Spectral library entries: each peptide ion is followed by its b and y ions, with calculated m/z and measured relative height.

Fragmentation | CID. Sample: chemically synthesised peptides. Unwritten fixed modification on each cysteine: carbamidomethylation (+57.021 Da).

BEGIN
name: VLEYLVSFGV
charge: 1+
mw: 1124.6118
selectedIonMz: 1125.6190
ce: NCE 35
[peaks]
picco 505.2657: 8 = b4
picco 508.2766: 3 = y5
picco 618.3497: 22 = b5
picco 621.3607: 3 = y6
picco 717.4182: 53 = b6
picco 784.4240: 4 = y7
picco 804.4502: 17 = b7
picco 913.4666: 2 = y8
picco 951.5186: 100 = b8
picco 1008.5400: 82 = b9
picco 1026.5507: 3 = y9
END

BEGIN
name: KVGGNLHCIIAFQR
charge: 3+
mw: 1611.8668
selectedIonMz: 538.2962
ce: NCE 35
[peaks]
picco 228.1707: 2 = b2
picco 303.1775: 1 = y2
picco 353.7034: 8 = b7²⁺
picco 433.7187: 17 = b8²⁺
picco 450.2459: 9 = y3
picco 454.2446: 6 = y7²⁺
picco 490.2607: 29 = b9²⁺
picco 521.2831: 23 = y4
picco 522.7740: 11 = y8²⁺
picco 546.8028: 5 = b10²⁺
picco 569.3406: 5 = b6
picco 579.3160: 1 = y9²⁺
picco 582.3214: 8 = b11²⁺
picco 634.3671: 33 = y5
picco 636.3375: 2 = y10²⁺
picco 655.8555: 2 = b12²⁺
picco 664.8483: 2 = y11²⁺
picco 693.3589: 71 = y12²⁺
picco 706.3995: 9 = b7
picco 719.8848: 3 = b13²⁺
picco 742.8932: 100 = y13²⁺
picco 747.4512: 16 = y6
picco 866.4301: 2 = b8
picco 907.4818: 13 = y7
picco 1044.5408: 1 = y8
END

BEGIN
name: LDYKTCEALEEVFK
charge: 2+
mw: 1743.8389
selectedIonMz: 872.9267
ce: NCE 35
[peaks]
picco 294.1812: 4 = y2
picco 392.1816: 2 = b3
picco 393.2496: 4 = y3
picco 520.2766: 2 = b4
picco 522.2922: 5 = y4
picco 621.3243: 4 = b5
picco 651.3348: 5 = y5
picco 677.3396: 12 = y11²⁺
picco 726.3398: 1 = b12²⁺
picco 758.8712: 100 = y12²⁺
picco 764.4189: 5 = y6
picco 781.3549: 2 = b6
picco 816.3847: 5 = y13²⁺
picco 835.4560: 8 = y7
picco 910.3975: 3 = b7
picco 964.4986: 5 = y8
picco 981.4346: 3 = b8
picco 1094.5187: 3 = b9
picco 1124.5293: 15 = y9
picco 1223.5613: 5 = b10
picco 1225.5769: 34 = y10
picco 1352.6039: 2 = b11
picco 1353.6719: 4 = y11
picco 1451.6722: 5 = b12
picco 1598.7407: 1 = b13
END

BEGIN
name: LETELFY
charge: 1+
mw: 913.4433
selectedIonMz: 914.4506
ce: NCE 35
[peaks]
picco 329.1496: 1 = y2
picco 344.1816: 12 = b3
picco 442.2336: 2 = y3
picco 473.2242: 18 = b4
picco 571.2762: 3 = y4
picco 586.3083: 48 = b5
picco 672.3239: 9 = y5
picco 733.3767: 100 = b6
END

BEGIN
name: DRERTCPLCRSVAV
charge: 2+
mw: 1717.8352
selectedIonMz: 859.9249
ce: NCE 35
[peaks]
picco 531.3250: 2 = y5
picco 557.2791: 5 = b4
picco 672.8166: 10 = b10²⁺
picco 716.3326: 2 = b11²⁺
picco 724.3608: 5 = y12²⁺
picco 801.3854: 17 = b13²⁺
picco 802.4114: 100 = y13²⁺
picco 804.4396: 2 = y7
picco 1318.6719: 5 = y11
END

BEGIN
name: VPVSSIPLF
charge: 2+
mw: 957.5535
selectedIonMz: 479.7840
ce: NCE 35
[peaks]
picco 166.0863: 41 = y1
picco 279.1703: 4 = y2
picco 296.1969: 1 = b3
picco 376.2231: 76 = y3
picco 383.2289: 8 = b4
picco 470.2609: 53 = b5
picco 489.3072: 2 = y4
picco 583.3450: 80 = b6
picco 663.3712: 2 = y6
picco 680.3978: 4 = b7
picco 793.4818: 100 = b8
picco 859.4924: 2 = y8
END

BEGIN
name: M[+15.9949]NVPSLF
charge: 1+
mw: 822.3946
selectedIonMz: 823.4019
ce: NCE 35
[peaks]
picco 262.0856: 4 = b2
picco 279.1703: 5 = y2
picco 361.1540: 30 = b3
picco 463.2551: 100 = y4
picco 545.2388: 8 = b5
picco 562.3235: 8 = y5
picco 658.3229: 60 = b6
picco 676.3665: 1 = y6
END

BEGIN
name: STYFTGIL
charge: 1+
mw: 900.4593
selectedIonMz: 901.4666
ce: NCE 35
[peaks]
picco 403.2551: 3 = y4
picco 499.2187: 2 = b4
picco 550.3235: 6 = y5
picco 600.2664: 6 = b5
picco 657.2878: 12 = b6
picco 713.3868: 7 = y6
picco 770.3719: 100 = b7
picco 814.4345: 1 = y7
END

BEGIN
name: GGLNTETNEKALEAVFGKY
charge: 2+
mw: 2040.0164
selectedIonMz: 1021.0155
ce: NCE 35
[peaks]
picco 310.1761: 11 = y2
picco 342.1772: 2 = b4
picco 367.1976: 17 = y3
picco 443.2249: 2 = b5
picco 514.2660: 53 = y4
picco 522.7515: 1 = b10²⁺
picco 558.2700: 1 = b11²⁺
picco 572.2675: 3 = b6
picco 613.3344: 20 = y5
picco 614.8120: 8 = b12²⁺
picco 627.8401: 3 = y11²⁺
picco 673.3151: 4 = b7
picco 679.3333: 4 = b13²⁺
picco 684.3715: 40 = y6
picco 714.8519: 14 = b14²⁺
picco 735.3854: 8 = y13²⁺
picco 764.3861: 13 = b15²⁺
picco 787.3581: 5 = b8
picco 799.9067: 8 = y14²⁺
picco 813.4141: 35 = y7
picco 837.9203: 11 = b16²⁺
picco 850.4305: 47 = y15²⁺
picco 866.4310: 5 = b17²⁺
picco 907.4520: 25 = y16²⁺
picco 916.4007: 18 = b9
picco 926.4982: 25 = y8
picco 930.4785: 27 = b18²⁺
picco 963.9940: 10 = y17²⁺
picco 992.5048: 17 = y18²⁺
picco 997.5353: 41 = y9
picco 1044.4956: 11 = b10
picco 1115.5327: 20 = b11
picco 1125.6302: 29 = y10
picco 1228.6168: 35 = b12
picco 1254.6729: 14 = y11
picco 1357.6594: 48 = b13
picco 1368.7158: 19 = y12
picco 1428.6965: 30 = b14
picco 1469.7634: 45 = y13
picco 1527.7649: 100 = b15
picco 1598.8060: 13 = y14
picco 1674.8334: 43 = b16
picco 1699.8538: 6 = y15
picco 1731.8549: 18 = b17
END

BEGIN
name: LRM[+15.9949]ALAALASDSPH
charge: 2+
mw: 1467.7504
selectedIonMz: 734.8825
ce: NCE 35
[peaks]
picco 253.1295: 59 = y2
picco 270.1924: 3 = b2
picco 340.1616: 25 = y3
picco 417.2278: 2 = b3
picco 428.7573: 2 = b8²⁺
picco 455.1885: 10 = y4
picco 464.2758: 4 = b9²⁺
picco 488.2650: 3 = b4
picco 507.7919: 3 = b10²⁺
picco 542.2205: 37 = y5
picco 565.3054: 5 = b11²⁺
picco 600.2899: 2 = y12²⁺
picco 601.3490: 17 = b5
picco 608.8214: 14 = b12²⁺
picco 613.2576: 54 = y6
picco 657.3477: 8 = b13²⁺
picco 672.3862: 19 = b6
picco 678.3405: 10 = y13²⁺
picco 726.3417: 45 = y7
picco 743.4233: 17 = b7
picco 797.3788: 22 = y8
picco 856.5073: 46 = b8
picco 868.4159: 19 = y9
picco 927.5444: 51 = b9
picco 981.5000: 6 = y10
picco 1014.5765: 13 = b10
picco 1052.5371: 4 = y11
picco 1129.6034: 85 = b11
picco 1199.5725: 20 = y12
picco 1216.6354: 100 = b12
picco 1313.6882: 8 = b13
END

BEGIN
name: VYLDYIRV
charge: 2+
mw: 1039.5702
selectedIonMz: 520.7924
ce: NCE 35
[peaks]
picco 263.1390: 48 = b2
picco 274.1874: 7 = y2
picco 275.6710: 2 = y4²⁺
picco 376.2231: 13 = b3
picco 387.2714: 15 = y3
picco 389.7265: 60 = y6²⁺
picco 462.2529: 34 = b7²⁺
picco 471.2582: 5 = y7²⁺
picco 491.2500: 11 = b4
picco 550.3348: 13 = y4
picco 654.3134: 6 = b5
picco 665.3617: 38 = y5
picco 767.3974: 5 = b6
picco 778.4457: 100 = y6
picco 923.4985: 3 = b7
picco 941.5091: 4 = y7
END

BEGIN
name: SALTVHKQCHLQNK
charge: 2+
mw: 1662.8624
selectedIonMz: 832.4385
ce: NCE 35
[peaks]
picco 261.1557: 17 = y2
picco 373.2082: 17 = b4
picco 389.2143: 24 = y3
picco 472.2766: 3 = b5
picco 502.2984: 24 = y4
picco 581.7929: 14 = b10²⁺
picco 596.8038: 45 = y9²⁺
picco 609.3355: 38 = b6
picco 638.3350: 28 = b11²⁺
picco 639.3573: 31 = y5
picco 646.3380: 24 = y10²⁺
picco 696.8619: 34 = y11²⁺
picco 702.3643: 34 = b12²⁺
picco 737.4304: 79 = b7
picco 753.4039: 45 = y12²⁺
picco 759.3857: 100 = b13²⁺
picco 799.3879: 45 = y6
picco 865.4890: 28 = b8
picco 927.4465: 72 = y7
picco 1025.5197: 10 = b9
picco 1055.5415: 76 = y8
picco 1162.5786: 28 = b10
picco 1192.6003: 86 = y9
picco 1275.6626: 62 = b11
picco 1291.6688: 10 = y10
picco 1392.7164: 10 = y11
picco 1403.7212: 24 = b12
END

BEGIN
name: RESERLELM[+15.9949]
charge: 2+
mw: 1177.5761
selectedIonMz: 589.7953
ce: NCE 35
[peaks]
picco 279.1373: 60 = y2
picco 329.6670: 100 = b5²⁺
picco 339.1862: 20 = y5²⁺
picco 373.1830: 50 = b3
picco 386.2090: 50 = b6²⁺
picco 408.1799: 10 = y3
picco 521.2640: 40 = y4
picco 658.3267: 40 = b5
picco 677.3651: 100 = y5
picco 806.4077: 10 = y6
picco 893.4397: 70 = y7
picco 1013.5374: 30 = b8
picco 1022.4823: 50 = y8
END